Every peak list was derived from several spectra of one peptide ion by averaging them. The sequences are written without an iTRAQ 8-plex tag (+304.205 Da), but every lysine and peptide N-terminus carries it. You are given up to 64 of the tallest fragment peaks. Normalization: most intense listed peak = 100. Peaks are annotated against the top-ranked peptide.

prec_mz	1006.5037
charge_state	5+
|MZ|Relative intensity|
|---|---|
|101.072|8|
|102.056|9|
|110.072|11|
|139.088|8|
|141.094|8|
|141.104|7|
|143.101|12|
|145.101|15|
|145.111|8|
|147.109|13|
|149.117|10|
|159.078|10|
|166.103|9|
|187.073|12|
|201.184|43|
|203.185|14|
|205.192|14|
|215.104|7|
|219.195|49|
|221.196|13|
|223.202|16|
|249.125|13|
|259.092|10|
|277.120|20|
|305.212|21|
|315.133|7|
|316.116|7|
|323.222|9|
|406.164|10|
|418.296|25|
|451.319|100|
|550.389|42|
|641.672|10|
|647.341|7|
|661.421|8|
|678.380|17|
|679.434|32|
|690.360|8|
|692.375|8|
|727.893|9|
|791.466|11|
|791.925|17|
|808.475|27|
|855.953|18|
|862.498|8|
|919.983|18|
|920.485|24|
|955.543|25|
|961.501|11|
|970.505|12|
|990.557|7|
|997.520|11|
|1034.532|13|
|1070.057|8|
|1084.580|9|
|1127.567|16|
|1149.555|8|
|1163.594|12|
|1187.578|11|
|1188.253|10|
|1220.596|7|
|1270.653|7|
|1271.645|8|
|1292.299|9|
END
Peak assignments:
immonium Q 101.072
immonium E 102.056
immonium H 110.072
int AS 159.078
int AD 187.073
int DV 215.104
int EF-CO 249.125
int EE 259.092
int EF 277.120
cleaved tag 305.212
int AGAD 315.133
int DAE 316.116
int EFE 406.164
b1 418.296
y1 451.319
y2 550.389
y3-H2O 661.421
b3 678.380
y3 679.434
b9²⁺ 692.375
b10²⁺ 727.893
b4 791.466
b11²⁺ 791.925
y4 808.475
b12²⁺ 855.953
b5 862.498
b13²⁺ 919.983
b13²⁺ 13C 920.485
y5 955.543
b14-H2O²⁺ 961.501
b14²⁺ 970.505
b6 990.557
b15-NH3²⁺ 997.520
b16²⁺ 1034.532
b17²⁺ 1070.057
y6 1084.580
b18²⁺ 1127.567
y27³⁺ 1149.555
b28³⁺ 1187.578
b29³⁺ 1220.596
y8 1270.653
y8 13C 1271.645
Top hit: LMEIAQQQHAQQQTAGADASANN(deam)AKDDDVVDAEFEEVK
Est. probability: 0.50
Other possibilities: LMEIAQQQHAQQQTAGADASAN(deam)NAKDDDVVDAEFEEVK, 0.50
Species: Escherichia coli

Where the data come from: The origin of the sample is Escherichia coli. Fragmented by HCD.